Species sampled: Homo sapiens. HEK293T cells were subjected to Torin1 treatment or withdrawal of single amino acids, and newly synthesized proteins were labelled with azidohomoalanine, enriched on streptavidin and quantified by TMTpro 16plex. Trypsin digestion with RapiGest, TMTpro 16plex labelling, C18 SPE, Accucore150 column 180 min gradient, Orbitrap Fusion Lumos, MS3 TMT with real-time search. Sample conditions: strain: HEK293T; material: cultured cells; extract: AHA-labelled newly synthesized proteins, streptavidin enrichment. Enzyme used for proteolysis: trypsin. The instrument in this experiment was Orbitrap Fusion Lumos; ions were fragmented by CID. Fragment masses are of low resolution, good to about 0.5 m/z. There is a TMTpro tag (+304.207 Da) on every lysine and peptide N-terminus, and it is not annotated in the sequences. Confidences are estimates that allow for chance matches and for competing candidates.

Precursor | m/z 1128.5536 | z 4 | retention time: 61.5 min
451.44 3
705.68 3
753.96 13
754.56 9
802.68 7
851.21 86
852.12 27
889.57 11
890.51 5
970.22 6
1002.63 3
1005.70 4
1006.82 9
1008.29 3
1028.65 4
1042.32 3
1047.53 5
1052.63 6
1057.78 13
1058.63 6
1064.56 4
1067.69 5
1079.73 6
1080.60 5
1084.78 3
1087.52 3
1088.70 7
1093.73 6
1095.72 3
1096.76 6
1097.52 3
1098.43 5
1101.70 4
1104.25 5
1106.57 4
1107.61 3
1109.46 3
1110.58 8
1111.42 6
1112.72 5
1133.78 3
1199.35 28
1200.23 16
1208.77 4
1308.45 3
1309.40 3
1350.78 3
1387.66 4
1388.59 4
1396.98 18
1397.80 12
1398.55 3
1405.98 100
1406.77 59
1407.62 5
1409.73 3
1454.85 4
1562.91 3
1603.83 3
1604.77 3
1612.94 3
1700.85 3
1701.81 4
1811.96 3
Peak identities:
451.44 → y1
889.57 → y5
1052.63 → y6
1409.73 → y9
753.96 → y10++
1603.83 → y11
802.68 → y11++
851.21 → y12++
1057.78 → y16++
1110.58 → b9
1387.66 → b11
1002.63 → b17++
1133.78 → b19++
1199.35 → b20++
1405.98 → b24++
1396.98 → b24-H2O++
890.51 → y5 iso1
1111.42 → b9 iso1
1388.59 → b11 iso1
1604.77 → y11 iso1
Sequences that fit:
1. AAEAAASAYYNPGNPHNVYMPTSQPPPPPYYPPEDK picked at isotope +1 (0.20)
2. AAEAAASAYYNPGNPHN[+0.9840]VYMPTSQPPPPPYYPPEDK (0.20)
3. AAEAAASAYYNPGN[+0.9840]PHNVYMPTSQPPPPPYYPPEDK (0.20)
4. AAEAAASAYYNPGNPHNVYMPTSQ[+0.9840]PPPPPYYPPEDK (0.15)
5. another sequence or form (0.25)